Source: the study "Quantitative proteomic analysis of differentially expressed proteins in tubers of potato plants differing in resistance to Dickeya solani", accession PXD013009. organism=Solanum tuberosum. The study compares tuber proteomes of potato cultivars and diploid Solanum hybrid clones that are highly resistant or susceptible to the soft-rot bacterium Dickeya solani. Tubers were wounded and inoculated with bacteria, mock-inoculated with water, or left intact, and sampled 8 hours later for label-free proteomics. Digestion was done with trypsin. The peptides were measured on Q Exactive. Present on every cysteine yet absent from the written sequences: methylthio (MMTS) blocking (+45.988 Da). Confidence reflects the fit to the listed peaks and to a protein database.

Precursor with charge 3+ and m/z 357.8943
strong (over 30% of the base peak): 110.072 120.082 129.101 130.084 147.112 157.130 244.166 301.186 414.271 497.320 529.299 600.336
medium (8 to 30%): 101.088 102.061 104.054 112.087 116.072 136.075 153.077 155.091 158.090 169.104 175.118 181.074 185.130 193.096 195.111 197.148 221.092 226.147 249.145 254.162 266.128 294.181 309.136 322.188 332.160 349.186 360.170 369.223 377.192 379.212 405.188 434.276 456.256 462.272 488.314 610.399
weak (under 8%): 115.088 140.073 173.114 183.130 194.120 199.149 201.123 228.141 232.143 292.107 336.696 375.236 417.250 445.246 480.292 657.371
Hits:
- KGYLLPRPK 99%
Elemental formula: C51H86N14O11
Calculated monoisotopic mass: 1070.6600 Da
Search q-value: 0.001
Measured neutral mass: 1070.661 Da
Labelled peaks: 112.087: imm(R-NH3), 129.101: y1-H2O, 130.084: y1-NH3, 136.075: imm(Y), 147.112: y1, 244.166: y2, 332.160: b3-NH3, 349.186: b3, 434.276: a4, 445.246: b4-NH3, 462.272: b4, 480.292: y4-NH3, 497.320: y4, 610.399: y5